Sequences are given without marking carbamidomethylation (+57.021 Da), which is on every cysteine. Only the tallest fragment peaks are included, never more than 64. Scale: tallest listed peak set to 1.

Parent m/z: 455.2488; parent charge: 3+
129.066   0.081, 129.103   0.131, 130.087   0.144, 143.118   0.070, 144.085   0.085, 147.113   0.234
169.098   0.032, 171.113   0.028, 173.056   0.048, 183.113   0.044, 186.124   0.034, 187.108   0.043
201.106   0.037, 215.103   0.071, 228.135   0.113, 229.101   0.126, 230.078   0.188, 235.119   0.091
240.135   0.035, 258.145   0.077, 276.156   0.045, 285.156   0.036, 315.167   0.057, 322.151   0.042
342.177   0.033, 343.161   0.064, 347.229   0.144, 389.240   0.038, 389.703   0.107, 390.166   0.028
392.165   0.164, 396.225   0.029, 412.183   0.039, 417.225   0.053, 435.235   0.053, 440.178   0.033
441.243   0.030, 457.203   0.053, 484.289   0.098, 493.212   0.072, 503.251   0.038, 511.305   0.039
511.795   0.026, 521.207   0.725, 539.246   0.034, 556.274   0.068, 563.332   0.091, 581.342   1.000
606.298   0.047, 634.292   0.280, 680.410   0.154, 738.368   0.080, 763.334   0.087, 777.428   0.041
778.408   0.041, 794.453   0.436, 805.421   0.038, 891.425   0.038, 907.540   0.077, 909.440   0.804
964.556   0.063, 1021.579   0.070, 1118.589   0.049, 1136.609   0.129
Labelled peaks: b2 129.07 | y1-18 129.10 | y1-17 130.09 | int. AV-28 143.12 | y1 147.11 | int. AV 171.11 | int. DG 173.06 | int. VD-28 187.11 | int. VD 215.10 | b3 228.14 | int. DGG 230.08 | int. PH 235.12 | int. GLN 285.16 | a4 315.17 | int. PHS 322.15 | int. GGLN 342.18 | b4 343.16 | y3 347.23 | int. PHSI 435.24 | b6 457.20 | y4 484.29 | y5-18 563.33 | y5 581.34 | y6 680.41 | y7-17 777.43 | y7 794.45 | y8 907.54 | y9 964.56 | y10 1021.58 | y11-18 1118.59 | y11 1136.61
Candidates, best first:
1) GAVDGGLNVPHSIK (confidence 0.99)
PTMs: none
Share of listed intensity explained: 53%
Backbone bonds with an ion: 11 of 13
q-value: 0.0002
Precursor neutral mass: 1362.725 Da

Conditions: Organisms in this study: Spodoptera frugiperda and Trichoplusia ni. Recorded for this sample: strain: High Five; material: cells; extract: tryptic peptides, high pH reversed-phase prefractionated; method: MaxQuant Andromeda peak list, HCD FTMS. Protease: trypsin. The software merged each recognised isotope cluster into one peak at charge 1.